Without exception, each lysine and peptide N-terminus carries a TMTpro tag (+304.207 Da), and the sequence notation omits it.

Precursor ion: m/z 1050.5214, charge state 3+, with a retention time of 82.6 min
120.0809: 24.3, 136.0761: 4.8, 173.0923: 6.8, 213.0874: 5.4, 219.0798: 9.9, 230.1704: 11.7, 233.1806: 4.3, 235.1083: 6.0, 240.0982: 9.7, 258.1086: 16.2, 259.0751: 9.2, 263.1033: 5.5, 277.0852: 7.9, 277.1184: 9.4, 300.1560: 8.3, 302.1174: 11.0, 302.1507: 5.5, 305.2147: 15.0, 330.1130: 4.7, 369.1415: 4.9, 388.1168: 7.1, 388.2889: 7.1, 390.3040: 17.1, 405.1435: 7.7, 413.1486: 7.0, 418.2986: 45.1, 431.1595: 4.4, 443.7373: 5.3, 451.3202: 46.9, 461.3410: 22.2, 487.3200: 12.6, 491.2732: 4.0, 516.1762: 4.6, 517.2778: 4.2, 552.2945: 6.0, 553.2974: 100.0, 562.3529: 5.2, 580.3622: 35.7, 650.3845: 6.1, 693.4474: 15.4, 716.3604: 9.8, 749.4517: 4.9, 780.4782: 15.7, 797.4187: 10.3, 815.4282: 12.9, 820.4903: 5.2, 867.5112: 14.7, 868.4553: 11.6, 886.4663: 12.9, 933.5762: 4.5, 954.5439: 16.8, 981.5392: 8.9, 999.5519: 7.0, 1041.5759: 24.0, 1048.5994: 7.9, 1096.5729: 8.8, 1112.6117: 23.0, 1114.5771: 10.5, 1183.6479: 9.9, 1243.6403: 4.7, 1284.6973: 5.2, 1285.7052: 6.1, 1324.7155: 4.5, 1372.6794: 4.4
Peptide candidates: {"LC(+31.99)YVALDFEQEM(+15.99)ATAASSSSLEK": "90%"}
Elemental formula: C123[13C]14H219N27[15N]4O48S2; Theoretical neutral mass: 3148.5441 Da; Neutral mass: 3148.542 Da; Residues whose order the peaks leave open: F8-A13
Peak assignments:
120.0809: 24.3 imm. F, 136.0761: 4.8 imm. Y, 173.0923: 6.8 internal AT, 213.0874: 5.4 ?, 219.0798: 9.9 internal M(+15.99)A, 230.1704: 11.7 ?, 233.1806: 4.3 ?, 235.1083: 6.0 internal DF-CO, 240.0982: 9.7 internal EQ-H2O, 258.1086: 16.2 internal EQ, 259.0751: 9.2 internal EM(+15.99)-H2O, 263.1033: 5.5 internal DF, 277.0852: 7.9 internal EM(+15.99), 277.1184: 9.4 internal FE, 300.1560: 8.3 internal ALD, 302.1174: 11.0 ?, 302.1507: 5.5 ?, 305.2147: 15.0 intact tag, 330.1130: 4.7 ?, 369.1415: 4.9 ?, 388.1168: 7.1 ?, 388.2889: 7.1 ?, 390.3040: 17.1 a1, 405.1435: 7.7 internal QEM(+15.99), 413.1486: 7.0 ?, 418.2986: 45.1 b1, 431.1595: 4.4 ?, 443.7373: 5.3 ?, 451.3202: 46.9 y1, 461.3410: 22.2 ?, 487.3200: 12.6 ?, 491.2732: 4.0 ?, 516.1762: 4.6 ?, 517.2778: 4.2 ?, 552.2945: 6.0 ?, 553.2974: 100.0 b2, 562.3529: 5.2 y2-H2O, 580.3622: 35.7 y2, 650.3845: 6.1 ?, 693.4474: 15.4 y3, 716.3604: 9.8 b3, 749.4517: 4.9 ?, 780.4782: 15.7 y4, 797.4187: 10.3 b4-H2O, 815.4282: 12.9 b4, 820.4903: 5.2 ?, 867.5112: 14.7 y5, 868.4553: 11.6 b5-H2O, 886.4663: 12.9 b5, 933.5762: 4.5 ?, 954.5439: 16.8 y6, 981.5392: 8.9 b6-H2O, 999.5519: 7.0 b6, 1041.5759: 24.0 y7, 1048.5994: 7.9 ?, 1096.5729: 8.8 b7-H2O, 1112.6117: 23.0 y8, 1114.5771: 10.5 b7, 1183.6479: 9.9 y9, 1243.6403: 4.7 b8-H2O, 1284.6973: 5.2 y10, 1285.7052: 6.1 y10 isotope, 1324.7155: 4.5 ?, 1372.6794: 4.4 b9-H2O

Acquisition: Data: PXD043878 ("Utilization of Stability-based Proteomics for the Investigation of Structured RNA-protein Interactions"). Sample source (organism): Homo sapiens. LNCaP nuclear lysates treated with RNA ligands; SPROX, TPP or triple helix pulldown; iFASP digestion, TMT 16-plex labelling, offline C18 cleanup; LC-MS/MS on Orbitrap Exploris 480. Conditions of this sample: strain: LNCaP; material: nuclear lysate. The peptides result from digestion with trypsin. Instrument = Orbitrap Exploris 480; fragmentation = HCD.